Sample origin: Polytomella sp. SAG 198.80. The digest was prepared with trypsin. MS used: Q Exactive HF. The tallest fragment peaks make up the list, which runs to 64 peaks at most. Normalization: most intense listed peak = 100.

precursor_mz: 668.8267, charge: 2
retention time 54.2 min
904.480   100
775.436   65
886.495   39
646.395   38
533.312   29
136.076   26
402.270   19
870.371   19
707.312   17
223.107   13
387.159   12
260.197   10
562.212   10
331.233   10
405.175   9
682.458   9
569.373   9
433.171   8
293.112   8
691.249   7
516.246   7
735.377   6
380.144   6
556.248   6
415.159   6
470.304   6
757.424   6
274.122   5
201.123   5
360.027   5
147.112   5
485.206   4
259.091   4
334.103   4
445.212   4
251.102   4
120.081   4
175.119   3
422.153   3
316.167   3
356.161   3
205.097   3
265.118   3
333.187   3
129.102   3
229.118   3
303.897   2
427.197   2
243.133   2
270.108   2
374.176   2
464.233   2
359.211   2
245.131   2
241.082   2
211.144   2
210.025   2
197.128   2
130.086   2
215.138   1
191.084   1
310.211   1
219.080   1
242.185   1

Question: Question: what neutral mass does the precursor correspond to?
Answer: 1335.639 Da [(m/z − 1.00728) × 2].

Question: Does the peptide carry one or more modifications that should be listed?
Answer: Yes; cyclisation to pyroglutamate on the N-terminus.

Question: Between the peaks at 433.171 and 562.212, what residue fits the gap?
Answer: The two peaks differ by 129.041; this matches glutamate (E), residue mass 129.043.

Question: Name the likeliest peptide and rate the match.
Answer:
1. [-17.0265]-QASYEEIMAALK | very strong

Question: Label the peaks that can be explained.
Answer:
y1-H2O: 129.102
y1-NH3: 130.086
imm(Y): 136.076
y1: 147.112
internal EI-CO: 215.138
internal SY-CO: 223.107
internal EE-H2O: 241.082
y2-H2O: 242.185
internal EI: 243.133
internal IM: 245.131
internal SY: 251.102
internal EE: 259.091
y2: 260.197
internal YE-CO: 265.118
b3: 270.108
internal MAA: 274.122
internal YE: 293.112
internal IMA: 316.167
y3: 331.233
internal EIM-H2O: 356.161
internal EIM: 374.176
internal SYE: 380.144
y4: 402.270
a4: 405.175
b4-H2O: 415.159
internal YEE: 422.153
b4: 433.171
internal EIMA: 445.212
y5: 533.312
b5: 562.212
y6: 646.395
b6: 691.249
y7-H2O: 757.424
y7: 775.436
y8: 904.480

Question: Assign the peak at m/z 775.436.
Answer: Peak at m/z 775.436, assigned y7: the last 7 residues (EIMAALK), charge 1+.

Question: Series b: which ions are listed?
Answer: b3, b4, b5 and b6.

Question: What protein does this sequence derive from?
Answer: Glyceraldehyde-3-phosphate dehydrogenase (PPAR00522_LOCUS9514, A0A7S0V1G1, Polytomella parva), residues 280 to 291 (not unique: other genes encoding it, 1).

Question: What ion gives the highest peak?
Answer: The peak at m/z 904.480 belongs to y8, i.e. the last 8 residues (EEIMAALK), charge 1+.